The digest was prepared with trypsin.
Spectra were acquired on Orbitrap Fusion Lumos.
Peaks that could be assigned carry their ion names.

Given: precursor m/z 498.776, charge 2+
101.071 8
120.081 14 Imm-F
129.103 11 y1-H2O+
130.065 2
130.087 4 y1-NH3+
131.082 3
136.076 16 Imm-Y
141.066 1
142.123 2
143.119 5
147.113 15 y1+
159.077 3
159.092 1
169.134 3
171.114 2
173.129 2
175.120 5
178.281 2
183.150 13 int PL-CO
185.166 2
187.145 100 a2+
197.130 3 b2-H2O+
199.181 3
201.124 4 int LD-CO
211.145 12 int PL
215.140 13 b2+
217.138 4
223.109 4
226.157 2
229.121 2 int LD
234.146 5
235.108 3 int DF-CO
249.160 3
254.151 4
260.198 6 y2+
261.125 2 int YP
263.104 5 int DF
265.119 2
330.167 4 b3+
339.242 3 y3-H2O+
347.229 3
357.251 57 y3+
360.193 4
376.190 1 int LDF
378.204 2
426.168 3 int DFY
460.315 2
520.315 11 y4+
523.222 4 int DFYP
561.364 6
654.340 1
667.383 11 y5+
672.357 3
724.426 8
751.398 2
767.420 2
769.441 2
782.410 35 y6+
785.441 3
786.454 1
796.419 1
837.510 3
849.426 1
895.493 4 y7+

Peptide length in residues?
Number of residues: 8.

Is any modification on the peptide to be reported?
No, there is none to report.

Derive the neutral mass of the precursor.
It is 995.537 Da, since (m/z − 1.00728) × 2 gives that value.

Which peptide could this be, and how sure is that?
1) TLDFYPLK, very high

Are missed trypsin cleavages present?
Missed cleavages: none.